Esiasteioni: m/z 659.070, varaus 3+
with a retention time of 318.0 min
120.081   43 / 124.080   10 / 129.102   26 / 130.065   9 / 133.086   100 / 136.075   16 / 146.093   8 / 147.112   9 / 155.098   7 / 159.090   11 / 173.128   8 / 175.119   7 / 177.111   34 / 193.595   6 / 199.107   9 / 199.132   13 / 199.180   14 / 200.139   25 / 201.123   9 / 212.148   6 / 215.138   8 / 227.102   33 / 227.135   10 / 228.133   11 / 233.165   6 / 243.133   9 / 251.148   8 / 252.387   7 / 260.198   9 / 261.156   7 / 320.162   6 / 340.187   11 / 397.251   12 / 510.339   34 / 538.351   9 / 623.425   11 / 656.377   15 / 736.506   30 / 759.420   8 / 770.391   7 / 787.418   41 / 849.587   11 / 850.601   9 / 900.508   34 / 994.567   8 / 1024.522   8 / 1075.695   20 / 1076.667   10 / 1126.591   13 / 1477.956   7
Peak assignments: y1 +K 147.112; y2 +L 260.198; y3 +H 397.251; y3²⁺ 199.132; y4 +I 510.339; y5 +I 623.425; y6 +L 736.506; y7 +I 849.587; y9 +PE 1075.695; y9²⁺ 538.351; b5 656.377; b6 +M 787.418; b7 +L 900.508; b9 +PE 1126.591; y1-H2O 129.102; b3-NH3 340.187; b4-NH3²⁺ 227.135; b6-NH3 770.391; a6 759.420; Imm-W 159.090
Likeliest peptide: KLDLWMLPEILIIHLK
Probability correct: 0.90
Other possibilities: n/a
Modifications: none
Elemental formula: C96H159N21O21S
Explained intensity: 43%
Backbone bonds with an ion: 10 of 15
Protein: Ubiquitin carboxyl-terminal hydrolase 11 (USP11, P51784)
Residues: 814-829
Order not shown by the fragments: K1-W5, P8-E9

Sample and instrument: Organism of origin: Homo sapiens. Sample conditions: material: cells. Protein digestion was performed with trypsin. Fragmentation mode: HCD.